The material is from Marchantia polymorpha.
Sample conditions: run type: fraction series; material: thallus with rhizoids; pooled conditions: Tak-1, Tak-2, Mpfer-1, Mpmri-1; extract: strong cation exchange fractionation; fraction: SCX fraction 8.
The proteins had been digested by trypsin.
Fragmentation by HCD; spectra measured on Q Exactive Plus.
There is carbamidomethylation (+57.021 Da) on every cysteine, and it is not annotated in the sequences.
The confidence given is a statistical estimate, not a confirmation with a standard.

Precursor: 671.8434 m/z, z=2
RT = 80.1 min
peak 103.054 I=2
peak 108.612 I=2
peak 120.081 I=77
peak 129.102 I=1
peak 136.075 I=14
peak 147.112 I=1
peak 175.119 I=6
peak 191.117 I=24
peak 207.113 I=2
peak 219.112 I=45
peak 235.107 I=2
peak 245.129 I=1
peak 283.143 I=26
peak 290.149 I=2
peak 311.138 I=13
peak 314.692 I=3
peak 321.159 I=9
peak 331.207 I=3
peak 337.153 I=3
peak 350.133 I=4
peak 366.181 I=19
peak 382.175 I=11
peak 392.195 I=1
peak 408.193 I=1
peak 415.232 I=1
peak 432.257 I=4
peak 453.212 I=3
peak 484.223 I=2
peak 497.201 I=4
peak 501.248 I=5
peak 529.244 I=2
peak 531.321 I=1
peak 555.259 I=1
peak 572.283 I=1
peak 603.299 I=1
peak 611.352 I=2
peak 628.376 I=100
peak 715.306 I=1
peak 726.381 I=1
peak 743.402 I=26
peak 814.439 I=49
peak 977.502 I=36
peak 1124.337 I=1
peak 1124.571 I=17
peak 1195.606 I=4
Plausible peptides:
  FAFYADPVTGVR | 99%
Modifications: none
Chemical formula: C64H91N15O17
Mass error: +0.4 ppm
Cleavages seen: 10 of 11
Protein: NADP-dependent oxidoreductase domain-containing protein (AXG93_4905s1160, A0A176VKX2)
Protein's organism: Marchantia polymorpha
Neutral mass: 1341.672 Da
Order not fixed by the main ion series: G10-V11
Ions assigned:
y(6): 628.376
imm F: 120.081
y(8): 814.439
b(2): 219.112
y(9): 977.502
int(FY-CO): 283.143
y(7): 743.402
a(2): 191.117
b(3): 366.181
y(10): 1124.571
imm Y: 136.075
int(FY): 311.138
int(AFY): 382.175
y(1): 175.119
a(4): 501.248
y(11): 1195.606
y(4): 432.257
int(FYAD): 497.201
int(YAD): 350.133
y(3): 331.207
int(AFYA): 453.212
y(6)^2: 314.692
y(6)-NH3: 611.352
int(YA): 235.107
int(YA-CO): 207.113
b(4): 529.244
b(6): 715.306
y(4)-NH3: 415.232
y(5): 531.321
y(7)-NH3: 726.381